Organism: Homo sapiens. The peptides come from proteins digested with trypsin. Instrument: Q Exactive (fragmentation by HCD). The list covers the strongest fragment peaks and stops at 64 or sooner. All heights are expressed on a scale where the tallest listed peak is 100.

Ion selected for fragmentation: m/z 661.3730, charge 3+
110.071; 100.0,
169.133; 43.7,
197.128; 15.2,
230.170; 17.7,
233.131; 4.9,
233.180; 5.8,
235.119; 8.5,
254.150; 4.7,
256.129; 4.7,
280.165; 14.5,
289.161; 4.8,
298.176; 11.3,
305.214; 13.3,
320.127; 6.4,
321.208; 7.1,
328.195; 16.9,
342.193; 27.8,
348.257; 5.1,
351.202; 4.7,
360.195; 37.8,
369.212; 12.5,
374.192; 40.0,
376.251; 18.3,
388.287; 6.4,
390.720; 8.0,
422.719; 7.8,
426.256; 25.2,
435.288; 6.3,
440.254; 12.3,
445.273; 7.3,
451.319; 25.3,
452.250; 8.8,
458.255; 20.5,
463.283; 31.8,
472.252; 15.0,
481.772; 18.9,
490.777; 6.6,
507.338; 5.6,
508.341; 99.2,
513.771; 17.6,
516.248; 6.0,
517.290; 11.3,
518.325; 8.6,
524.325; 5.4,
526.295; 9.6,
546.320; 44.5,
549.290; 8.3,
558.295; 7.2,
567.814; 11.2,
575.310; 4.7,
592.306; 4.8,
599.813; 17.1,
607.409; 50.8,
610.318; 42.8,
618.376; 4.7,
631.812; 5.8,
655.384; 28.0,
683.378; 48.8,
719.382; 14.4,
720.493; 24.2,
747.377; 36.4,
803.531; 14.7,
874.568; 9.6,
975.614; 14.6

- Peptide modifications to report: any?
  Yes, the peptide is modified: a TMTpro tag on the N-terminus, oxidation on M3, oxidation on M9 and a TMTpro tag on K13.

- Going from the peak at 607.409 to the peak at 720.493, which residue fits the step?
  Here the gap is 113.084, a match for leucine or isoleucine (L/I) with its residue mass of 113.084.

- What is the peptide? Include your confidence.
  [TMTpro]-ASM[Oxidation]HPVTAM[Oxidation]LVGK[TMTpro] [confident]

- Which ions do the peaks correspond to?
  y1 451.319 | y2 508.341 | y3 607.409 | y4 720.493 | y9(2+) 618.376 | b1 376.251 | b2 463.283 | b3 610.318 | b4 747.377 | b4(2+) 374.192 | b5(2+) 422.719 | b6(2+) 472.252 | b8(2+) 558.295 | b9(2+) 631.812 | y5-CH4SO 803.531 | y6-CH4SO 874.568 | y7-CH4SO 975.614 | b2-H2O 445.273 | b3-CH4SO 546.320 | b3-H2O 592.306 | b4-CH4SO 683.378 | b7-H2O(2+) 513.771 | b8-H2O(2+) 549.290 | a1 348.257 | a2 435.288 | a4 719.382 | internal-PV-CO 169.133 | internal-PV 197.128 | internal-HP 235.119 | internal-PVT-H2O 280.165 | internal-PVT 298.176 | internal-TAM[Oxidation] 320.127 | internal-M[Oxidation]LV 360.195 | internal-PVTA 369.212 | internal-PVTAM[Oxidation] 516.248 | immonium H 110.071 | tag ion 305.214

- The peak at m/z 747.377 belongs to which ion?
  m/z 747.377 is identified as b4, representing the first 4 residues (ASMH), charge 1+.